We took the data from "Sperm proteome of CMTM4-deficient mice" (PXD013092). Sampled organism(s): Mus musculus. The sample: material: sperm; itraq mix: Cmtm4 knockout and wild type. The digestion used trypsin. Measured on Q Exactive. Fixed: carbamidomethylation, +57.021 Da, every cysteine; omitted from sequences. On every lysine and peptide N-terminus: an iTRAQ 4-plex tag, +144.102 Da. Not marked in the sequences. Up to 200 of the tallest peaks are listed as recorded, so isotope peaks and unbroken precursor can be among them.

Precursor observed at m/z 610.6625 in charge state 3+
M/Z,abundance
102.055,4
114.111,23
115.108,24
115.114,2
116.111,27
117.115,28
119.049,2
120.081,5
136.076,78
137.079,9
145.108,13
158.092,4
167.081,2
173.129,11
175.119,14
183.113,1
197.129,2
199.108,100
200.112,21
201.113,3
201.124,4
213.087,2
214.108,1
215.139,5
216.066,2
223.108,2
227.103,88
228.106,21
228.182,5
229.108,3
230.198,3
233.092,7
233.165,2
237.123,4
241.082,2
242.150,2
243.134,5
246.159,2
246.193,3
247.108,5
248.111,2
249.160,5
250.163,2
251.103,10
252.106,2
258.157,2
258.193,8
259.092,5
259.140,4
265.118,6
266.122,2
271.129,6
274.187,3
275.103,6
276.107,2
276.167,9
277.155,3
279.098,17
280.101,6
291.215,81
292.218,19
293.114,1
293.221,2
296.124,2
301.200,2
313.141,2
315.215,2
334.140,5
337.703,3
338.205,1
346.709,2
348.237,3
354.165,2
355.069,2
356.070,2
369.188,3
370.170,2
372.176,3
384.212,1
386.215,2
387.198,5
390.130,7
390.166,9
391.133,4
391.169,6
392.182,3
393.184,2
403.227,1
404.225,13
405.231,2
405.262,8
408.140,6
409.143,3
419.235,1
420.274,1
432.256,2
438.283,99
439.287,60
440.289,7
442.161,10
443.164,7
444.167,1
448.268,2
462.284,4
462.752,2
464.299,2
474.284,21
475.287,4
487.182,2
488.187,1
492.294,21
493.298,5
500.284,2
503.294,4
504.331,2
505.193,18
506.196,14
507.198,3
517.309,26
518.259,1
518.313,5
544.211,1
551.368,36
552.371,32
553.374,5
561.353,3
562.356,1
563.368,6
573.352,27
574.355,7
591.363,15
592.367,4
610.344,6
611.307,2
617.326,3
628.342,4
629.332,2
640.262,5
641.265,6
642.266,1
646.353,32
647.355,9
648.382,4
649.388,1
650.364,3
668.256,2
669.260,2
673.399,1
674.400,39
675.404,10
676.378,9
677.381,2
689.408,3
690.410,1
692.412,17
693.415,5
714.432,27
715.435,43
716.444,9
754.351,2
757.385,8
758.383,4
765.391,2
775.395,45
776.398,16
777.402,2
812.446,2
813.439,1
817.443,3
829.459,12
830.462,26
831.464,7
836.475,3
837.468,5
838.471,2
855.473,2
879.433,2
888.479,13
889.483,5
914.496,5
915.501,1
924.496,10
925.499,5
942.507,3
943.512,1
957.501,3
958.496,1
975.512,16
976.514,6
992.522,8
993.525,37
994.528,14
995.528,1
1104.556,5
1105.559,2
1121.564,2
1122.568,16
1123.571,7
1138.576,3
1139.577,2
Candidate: IFSVTYSLEELQTR
How sure: 99%
Alternatives: none
Modifications: only the fixed ones
Molecular formula: C80[13C]3H132N19[15N]O26
Calculated monoisotopic mass: 1828.9693 Da
Precursor error: -2.0 ppm
Intensity explained: 38%
Bonds covered: 13 of 13
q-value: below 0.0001
Precursor neutral mass: 1828.966 Da
Marked peaks:
  136.076 imm(Y)
  775.395 y6
  674.400 b5-H2O
  646.353 y5
  117.115 reporter
  573.352 b4-H2O
  116.111 reporter
  517.309 y4
  115.108 reporter
  114.111 reporter
  492.294 b3
  474.284 b3-H2O
  692.412 b5
  975.512 y8
  776.398 y6 iso1
  591.363 b4
  175.119 y1
  888.479 y7
  404.225 y3
  145.108 whole tag
  924.496 b7-H2O
  675.404 b5-H2O iso1
  647.355 y5 iso1
  137.079 imm(Y) iso1
  276.167 y2
  258.193 b1
  757.385 y6-H2O
  405.262 b2
  574.355 b4-H2O iso1
  976.514 y8 iso1
  563.368 a4
  387.198 y3-NH3
  889.483 y7 iso1
  837.468 b6-H2O
  925.499 b7-H2O iso1
  693.415 b5 iso1
  518.313 y4 iso1
  120.081 imm(F)
  493.298 b3 iso1
  259.140 y2-NH3
  475.287 b3-H2O iso1
  158.092 y1-NH3
  102.055 imm(E)
  628.342 y5-H2O
  758.383 y6-H2O iso1
  592.367 b4 iso1
  942.507 b7
  230.198 a1
  1138.576 y9
  957.501 y8-H2O
  372.176 internal LEE
  386.215 y3-H2O
  777.402 y6 iso2
  464.299 a3
  405.231 y3 iso1
  1139.577 y9 iso1
  500.284 y4-NH3
  838.471 b6-H2O iso1
  115.114 reporter
  354.165 internal LEE-H2O
  855.473 b6
  258.157 y2-H2O
  629.332 y5-NH3
  943.512 b7 iso1
  958.496 y8-H2O iso1